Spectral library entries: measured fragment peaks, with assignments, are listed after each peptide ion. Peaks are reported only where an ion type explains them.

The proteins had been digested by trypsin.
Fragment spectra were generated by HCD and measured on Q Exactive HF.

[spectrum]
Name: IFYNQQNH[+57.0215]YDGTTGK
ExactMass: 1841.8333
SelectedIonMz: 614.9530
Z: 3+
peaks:
120.081/100 = immonium F
129.103/42 = y1-H2O
130.087/19 = y1-NH3
136.076/63 = immonium Y
147.113/32 = y1
186.123/15 = y2-H2O
204.135/42 = y2
233.165/88 = a2
243.108/7 = internal NQ
261.160/26 = b2
278.113/12 = internal YN
283.144/18 = internal FY-CO
305.182/23 = y3
311.137/6 = internal FY
371.168/5 = internal NQQ
463.250/27 = y5
578.277/9 = y6
644.784/16 = y11-NH3++
701.803/13 = y12-NH3++
710.314/19 = y12++
741.340/15 = y7
783.337/10 = y13-NH3++
791.853/23 = y13++
935.414/7 = y8
1049.462/9 = y9
1160.500/7 = y10-NH3
Match confidence: strong, 90%

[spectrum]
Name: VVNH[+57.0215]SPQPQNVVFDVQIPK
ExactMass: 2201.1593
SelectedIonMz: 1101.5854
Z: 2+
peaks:
120.081/6 = immonium F
129.102/25 = y1-H2O
130.087/7 = y1-NH3
147.113/18 = y1
226.119/6 = internal PQ
226.155/21 = y2-H2O
228.134/8 = internal VQ
244.166/100 = y2
263.103/6 = internal FD
309.132/6 = internal NH[+57.0215]
340.162/8 = internal PQN
343.162/7 = internal DVQ
357.250/11 = y3
362.171/13 = internal VFD
396.163/5 = internal NH[+57.0215]S
439.229/9 = internal PQNV
461.242/5 = internal VVFD
479.273/12 = a4
485.308/6 = y4
490.236/5 = b4-NH3
507.270/19 = b4
538.298/8 = internal PQNVV
566.302/13 = a5
571.276/5 = b10-NH3++
576.292/5 = b5-H2O
579.788/20 = b10++
584.374/14 = y5
594.300/41 = b5
620.808/10 = b11-NH3++
629.321/51 = b11++
664.342/6 = internal PQPQNV
678.852/17 = b12++
791.420/5 = a7
801.390/9 = b7-H2O
809.902/17 = b14++
819.411/57 = b7
945.514/7 = y16++
1044.519/8 = b9
1158.576/8 = b10
1257.640/20 = b11
1356.691/18 = b12
1383.755/6 = y12
1608.876/13 = y14
1618.789/15 = b14
1695.910/5 = y15
1717.868/11 = b15
1959.039/12 = b17
Match confidence: strong, 85%

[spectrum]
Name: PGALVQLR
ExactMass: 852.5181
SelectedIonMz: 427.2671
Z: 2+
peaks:
127.087/19 = a2
155.082/38 = b2
158.092/6 = y1-NH3
175.119/25 = y1
185.165/15 = internal LV-CO
198.123/6 = a3
213.159/5 = internal LV
226.119/36 = b3
228.134/6 = internal VQ
242.149/7 = internal QL
271.176/6 = y2-NH3
288.202/5 = y2
311.207/8 = a4
339.203/7 = b4
341.220/6 = internal LVQ
399.235/5 = y3-NH3
416.263/13 = y3
515.329/29 = y4
628.414/23 = y5
699.451/28 = y6
756.473/100 = y7
Match confidence: very strong, 99%

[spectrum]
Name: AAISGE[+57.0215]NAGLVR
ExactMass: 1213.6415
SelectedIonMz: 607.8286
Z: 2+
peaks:
143.082/14 = b2
157.134/5 = internal AI-CO
158.092/3 = y1-NH3
173.128/6 = internal IS-CO
175.119/22 = y1
185.130/2 = internal AI
201.123/12 = internal IS
216.099/4 = internal GE[+57.0215]-CO
244.093/6 = internal GE[+57.0215]
256.168/7 = b3
258.147/3 = internal ISG
274.187/7 = y2
331.125/4 = internal SGE[+57.0215]
343.200/3 = b4
387.275/2 = y3
444.293/16 = y4
515.330/11 = y5
629.373/27 = y6
797.430/2 = y7-H2O
815.437/15 = y7
872.459/44 = y8
959.492/100 = y9
1072.574/11 = y10
Match confidence: strong, 90%